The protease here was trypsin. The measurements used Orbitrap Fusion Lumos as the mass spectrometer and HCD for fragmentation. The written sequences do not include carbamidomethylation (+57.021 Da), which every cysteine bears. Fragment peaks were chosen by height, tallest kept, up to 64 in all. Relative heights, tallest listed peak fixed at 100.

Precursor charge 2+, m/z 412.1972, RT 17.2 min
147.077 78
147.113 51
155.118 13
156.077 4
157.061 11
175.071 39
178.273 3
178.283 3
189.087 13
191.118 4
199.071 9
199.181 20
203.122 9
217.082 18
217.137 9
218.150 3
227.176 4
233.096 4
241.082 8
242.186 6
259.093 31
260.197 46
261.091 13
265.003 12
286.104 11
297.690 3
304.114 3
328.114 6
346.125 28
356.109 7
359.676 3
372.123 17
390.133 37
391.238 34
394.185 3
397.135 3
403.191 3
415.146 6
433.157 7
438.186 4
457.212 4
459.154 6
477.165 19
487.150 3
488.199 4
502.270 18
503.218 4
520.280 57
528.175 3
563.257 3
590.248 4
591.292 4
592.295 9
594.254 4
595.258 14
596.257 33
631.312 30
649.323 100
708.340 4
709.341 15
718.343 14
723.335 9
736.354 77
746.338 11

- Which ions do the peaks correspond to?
  y1 +K = 147.113, y2 +I = 260.197, y3 +M = 391.238, y4 +E = 520.280, y5 +E = 649.323, y6 +S = 736.354, b2 +SS = 175.071, b3 +E = 304.114, b4 +E = 433.157, y2-H2O = 242.186, y4-H2O = 502.270, y5-H2O = 631.312, y6-H2O = 718.343, y6-H2O(2+) = 359.676, b2-H2O = 157.061, b3-H2O = 286.104, b4-H2O = 415.146, a2 = 147.077, p-H2O(2+) = 403.191, internal SE-CO = 189.087, internal SE-H2O = 199.071, internal SE = 217.082, internal EM-CO = 233.096, internal EE-H2O = 241.082, internal EE = 259.093, internal EM = 261.091, internal SEE-H2O = 328.114, internal SEE = 346.125, internal EEM-H2O = 372.123, internal EEM = 390.133, internal SEEM = 477.165, internal EEMI = 503.218

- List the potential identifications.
  SSEEMIK - 0.99

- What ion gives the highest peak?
  Ion: y5. m/z: 649.323. Corresponds to the last 5 residues (EEMIK), charge 1+.